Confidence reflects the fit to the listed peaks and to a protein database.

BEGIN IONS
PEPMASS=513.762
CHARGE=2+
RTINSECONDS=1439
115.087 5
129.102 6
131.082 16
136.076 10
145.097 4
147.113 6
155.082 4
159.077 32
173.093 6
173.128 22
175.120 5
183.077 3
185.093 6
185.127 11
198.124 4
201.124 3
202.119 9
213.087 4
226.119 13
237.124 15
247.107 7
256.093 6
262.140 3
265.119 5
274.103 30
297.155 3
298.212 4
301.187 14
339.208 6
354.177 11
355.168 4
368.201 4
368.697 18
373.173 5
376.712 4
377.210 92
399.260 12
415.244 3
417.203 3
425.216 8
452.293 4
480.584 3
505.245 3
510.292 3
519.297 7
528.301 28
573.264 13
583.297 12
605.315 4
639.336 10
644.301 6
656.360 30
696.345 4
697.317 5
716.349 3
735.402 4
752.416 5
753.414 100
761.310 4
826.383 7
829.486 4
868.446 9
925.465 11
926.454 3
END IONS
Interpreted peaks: {"185.127": "y(1) +R[Label:13C(6)15N(4)]", "298.212": "y(2) +L", "399.260": "y(3) +T", "528.301": "y(4) +E", "656.360": "y(5) +Q", "753.414": "y(6) +P", "377.210": "y(6)^2", "868.446": "y(7) +D", "925.465": "y(8) +G", "159.077": "b(2) +TG", "274.103": "b(3) +D", "510.292": "y(4)-18", "639.336": "y(5)-17", "735.402": "y(6)-18", "368.201": "y(6)-18^2", "368.697": "y(6)-17^2", "256.093": "b(3)-18", "131.082": "a(2)", "505.245": "prec-17^2", "185.093": "int. DP-28", "198.124": "int. PQ-28", "213.087": "int. DP", "226.119": "int. PQ"}
Top hit: TGDPQETLR[Label:13C(6)15N(4)]
Match probability: 99%
Lower-ranked matches: nothing close
Modified residues: a heavy SILAC label on R9 | Theoretical neutral mass: 1025.5017 Da | Intensity explained: 64% | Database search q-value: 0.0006 | Source protein: Nuclear mitotic apparatus protein 1 (NUMA1, Q14980) | Protein positions: 1958-1966 | Taxon: Homo sapiens | Precursor neutral mass: 1025.509 Da | Order taken from the database: none

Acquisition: In terms of species, the sample is from Homo sapiens. Conditions of this sample: strain: HAP1; material: cells; dose: 5 µM; time: 4 hours; extract: diGly (ubiquitin remnant) peptide enrichment. The protein sample was treated with trypsin for digestion. MS/MS on Q Exactive Plus, fragmentation by HCD.